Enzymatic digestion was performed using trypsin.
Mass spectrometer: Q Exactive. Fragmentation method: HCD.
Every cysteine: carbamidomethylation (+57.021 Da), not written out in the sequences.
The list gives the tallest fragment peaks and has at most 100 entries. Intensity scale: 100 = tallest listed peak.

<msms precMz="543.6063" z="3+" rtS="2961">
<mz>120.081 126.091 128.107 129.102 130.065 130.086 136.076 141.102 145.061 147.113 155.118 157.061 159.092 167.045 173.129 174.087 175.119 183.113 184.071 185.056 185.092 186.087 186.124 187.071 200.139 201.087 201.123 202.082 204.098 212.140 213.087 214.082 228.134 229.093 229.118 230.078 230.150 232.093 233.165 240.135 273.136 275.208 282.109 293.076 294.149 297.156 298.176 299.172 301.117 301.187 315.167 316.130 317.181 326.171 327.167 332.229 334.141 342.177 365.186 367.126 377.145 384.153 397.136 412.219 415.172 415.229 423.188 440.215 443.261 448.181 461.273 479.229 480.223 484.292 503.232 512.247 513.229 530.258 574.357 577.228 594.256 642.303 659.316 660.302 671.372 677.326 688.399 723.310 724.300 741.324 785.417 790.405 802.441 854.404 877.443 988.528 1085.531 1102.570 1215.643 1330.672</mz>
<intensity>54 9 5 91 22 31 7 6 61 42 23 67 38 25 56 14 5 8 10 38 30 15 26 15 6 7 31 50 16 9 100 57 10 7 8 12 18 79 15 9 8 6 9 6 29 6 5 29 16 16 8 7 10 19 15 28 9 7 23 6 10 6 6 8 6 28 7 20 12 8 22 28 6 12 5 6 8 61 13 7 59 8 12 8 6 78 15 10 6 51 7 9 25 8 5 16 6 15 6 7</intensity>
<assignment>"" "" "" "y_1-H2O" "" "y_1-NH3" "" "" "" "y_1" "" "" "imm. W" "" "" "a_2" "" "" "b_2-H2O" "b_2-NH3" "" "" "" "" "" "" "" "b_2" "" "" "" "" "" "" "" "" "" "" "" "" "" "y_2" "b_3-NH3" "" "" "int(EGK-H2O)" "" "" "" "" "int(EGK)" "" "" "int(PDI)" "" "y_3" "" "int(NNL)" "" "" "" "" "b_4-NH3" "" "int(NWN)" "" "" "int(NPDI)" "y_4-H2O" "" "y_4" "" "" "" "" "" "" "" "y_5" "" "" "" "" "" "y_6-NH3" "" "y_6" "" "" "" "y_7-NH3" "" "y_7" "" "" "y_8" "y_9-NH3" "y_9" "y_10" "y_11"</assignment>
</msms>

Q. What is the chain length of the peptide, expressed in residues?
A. Peptide length = 14 residues.

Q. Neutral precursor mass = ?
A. Take the m/z, subtract 1.00728, multiply what remains by 3, and you get 1627.797 Da.

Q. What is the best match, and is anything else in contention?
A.
1. SNPDINWNNLEGKK	99%

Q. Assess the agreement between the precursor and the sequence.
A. The m/z calculates to 543.6058, so the error is +1.0 ppm.

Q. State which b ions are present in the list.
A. b2.